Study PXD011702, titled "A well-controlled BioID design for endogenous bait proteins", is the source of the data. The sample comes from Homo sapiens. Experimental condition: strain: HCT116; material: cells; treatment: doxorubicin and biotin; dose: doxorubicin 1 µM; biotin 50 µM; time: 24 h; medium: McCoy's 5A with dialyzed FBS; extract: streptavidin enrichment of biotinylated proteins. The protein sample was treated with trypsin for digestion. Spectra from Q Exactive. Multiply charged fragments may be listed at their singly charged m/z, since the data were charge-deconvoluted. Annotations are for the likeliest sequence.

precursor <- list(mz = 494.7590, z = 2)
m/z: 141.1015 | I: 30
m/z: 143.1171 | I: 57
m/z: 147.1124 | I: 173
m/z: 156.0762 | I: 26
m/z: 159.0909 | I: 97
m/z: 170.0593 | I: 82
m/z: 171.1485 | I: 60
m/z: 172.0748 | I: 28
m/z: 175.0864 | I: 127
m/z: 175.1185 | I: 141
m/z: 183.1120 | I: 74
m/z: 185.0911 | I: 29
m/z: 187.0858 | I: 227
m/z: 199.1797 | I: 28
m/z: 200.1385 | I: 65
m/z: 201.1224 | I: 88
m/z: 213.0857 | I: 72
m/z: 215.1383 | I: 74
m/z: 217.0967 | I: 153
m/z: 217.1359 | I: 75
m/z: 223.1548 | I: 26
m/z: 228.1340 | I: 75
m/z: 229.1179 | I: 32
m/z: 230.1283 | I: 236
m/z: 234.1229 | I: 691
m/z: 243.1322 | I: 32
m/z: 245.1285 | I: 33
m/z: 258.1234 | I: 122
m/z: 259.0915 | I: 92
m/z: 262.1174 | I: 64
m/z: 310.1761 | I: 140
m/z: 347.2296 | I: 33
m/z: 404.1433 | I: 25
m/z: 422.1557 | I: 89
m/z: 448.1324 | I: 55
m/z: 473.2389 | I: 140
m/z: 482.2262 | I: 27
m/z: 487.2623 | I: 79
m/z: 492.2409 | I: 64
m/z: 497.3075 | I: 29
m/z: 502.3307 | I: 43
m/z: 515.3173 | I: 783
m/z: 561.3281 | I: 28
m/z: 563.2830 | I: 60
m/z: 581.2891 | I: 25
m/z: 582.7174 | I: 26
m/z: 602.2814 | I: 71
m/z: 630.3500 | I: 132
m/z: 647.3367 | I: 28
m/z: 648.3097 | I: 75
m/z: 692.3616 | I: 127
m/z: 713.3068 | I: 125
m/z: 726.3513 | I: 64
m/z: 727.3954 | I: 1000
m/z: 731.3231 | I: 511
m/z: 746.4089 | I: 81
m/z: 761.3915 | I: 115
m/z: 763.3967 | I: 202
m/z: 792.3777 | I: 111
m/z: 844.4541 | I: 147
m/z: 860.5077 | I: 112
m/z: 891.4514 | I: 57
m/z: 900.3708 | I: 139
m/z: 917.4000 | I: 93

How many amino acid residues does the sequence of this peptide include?
Residues: 9.

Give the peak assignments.
y(1)+ +K = 147.11, y(3)+ +TV = 347.23, y(5)+ +PA = 515.32, y(6)+ +D = 630.35, y(7)+ +P = 727.40, b(2)+ +NF = 262.12, y(4)-NH3++ = 201.12, y(5)-H2O+ = 497.31, a(2)+ = 234.12, internal PDPAT = 482.23, internal PDPATV = 581.29

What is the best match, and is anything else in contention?
NFPDPATVK (98%)

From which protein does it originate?
Lipopolysaccharide-responsive and beige-like anchor protein (LRBA, P50851), residues 2166 to 2174.

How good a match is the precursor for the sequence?
The error is +0.9 ppm, given a calculated m/z of 494.7585.

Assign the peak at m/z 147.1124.
The peak at m/z 147.1124 is assigned to y(1)+, which represents the last residue (K), charge 1+.

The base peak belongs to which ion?
m/z 727.3954 represents y(7)+, namely the last 7 residues (PDPATVK), charge 1+.